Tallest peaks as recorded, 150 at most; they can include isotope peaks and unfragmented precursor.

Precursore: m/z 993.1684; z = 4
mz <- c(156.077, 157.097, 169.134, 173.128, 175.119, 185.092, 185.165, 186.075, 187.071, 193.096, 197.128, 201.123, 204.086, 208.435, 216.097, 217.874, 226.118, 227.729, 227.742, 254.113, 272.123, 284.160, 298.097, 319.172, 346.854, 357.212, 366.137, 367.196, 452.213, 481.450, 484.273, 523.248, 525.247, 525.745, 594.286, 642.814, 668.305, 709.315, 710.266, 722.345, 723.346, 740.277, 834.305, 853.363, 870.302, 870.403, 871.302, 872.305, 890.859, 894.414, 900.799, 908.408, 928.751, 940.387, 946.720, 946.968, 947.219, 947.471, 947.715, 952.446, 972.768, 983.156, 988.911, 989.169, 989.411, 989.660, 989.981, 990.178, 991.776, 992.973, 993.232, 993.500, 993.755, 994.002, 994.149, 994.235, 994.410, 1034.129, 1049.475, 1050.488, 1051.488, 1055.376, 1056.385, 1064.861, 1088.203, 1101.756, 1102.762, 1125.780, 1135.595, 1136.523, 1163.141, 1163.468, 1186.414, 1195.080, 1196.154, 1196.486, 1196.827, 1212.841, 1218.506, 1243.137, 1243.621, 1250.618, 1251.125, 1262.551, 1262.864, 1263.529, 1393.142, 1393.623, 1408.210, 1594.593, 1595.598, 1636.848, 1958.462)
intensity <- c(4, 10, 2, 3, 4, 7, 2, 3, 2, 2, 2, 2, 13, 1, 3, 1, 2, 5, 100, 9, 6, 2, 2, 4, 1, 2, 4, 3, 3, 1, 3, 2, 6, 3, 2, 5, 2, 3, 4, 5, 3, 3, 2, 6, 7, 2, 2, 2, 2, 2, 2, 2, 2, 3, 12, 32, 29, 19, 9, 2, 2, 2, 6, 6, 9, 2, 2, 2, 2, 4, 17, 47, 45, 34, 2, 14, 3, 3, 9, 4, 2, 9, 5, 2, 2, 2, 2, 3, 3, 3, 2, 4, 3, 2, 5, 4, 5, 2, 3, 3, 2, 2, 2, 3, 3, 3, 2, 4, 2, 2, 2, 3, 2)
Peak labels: 157.097 a2; 175.119 y1; 185.092 b2; 254.113 b3-H2O; 272.123 b3; 319.172 y3; 367.196 b4-H2O; 484.273 b5; 710.266 y6; 870.302 y7; 871.302 y7 isotope; 872.305 y7 2nd isotope; 928.751 b25+++; 988.911 prec-NH3++++; 989.169 prec-NH3++++ isotope; 1034.129 b28+++; 1055.376 y9; 1056.385 y9 isotope; 1186.414 y10; 1262.551 y33+++; 1594.593 y13; 1595.598 y13 isotope
Peptide: SPSIVLADADMDHAVDQC(cam)HEALFFNMGQC(cam)C(cam)C(cam)AGSR
Probability correct: 0.90
Other possibilities: none close
Error: -0.6 ppm | Share of listed intensity explained: 14% | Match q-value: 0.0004 | Neutral mass: 3968.644 Da

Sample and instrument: Digestion protease: trypsin. Peptides were fragmented with HCD.